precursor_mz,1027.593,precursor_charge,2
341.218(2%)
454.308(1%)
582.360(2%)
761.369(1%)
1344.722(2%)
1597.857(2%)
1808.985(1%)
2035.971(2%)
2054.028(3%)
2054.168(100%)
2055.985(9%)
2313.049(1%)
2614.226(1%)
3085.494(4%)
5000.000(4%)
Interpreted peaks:
* 341.218 = b3
* 454.308 = b4
* 582.360 = b5
* 1344.722 = y13
* 1808.985 = b17
* 2054.168 = parent
What it could be:
- VQLLQKPGSDQSPFAVLVK [fairly confident, 90%]
PTMs: none
Chemical formula: C94H156N24O27
Backbone bonds with an ion: 5 of 18
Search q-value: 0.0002
Neutral mass: 2053.171 Da
Order not shown by the fragments: V1-L3, P7-L17, V18-K19

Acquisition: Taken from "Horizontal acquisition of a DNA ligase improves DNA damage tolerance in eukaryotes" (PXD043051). This sample is of Adineta vaga origin. Recorded for this sample: material: whole animal soluble protein extract. The digesting enzyme was trypsin. The peptides were measured on timsTOF Pro.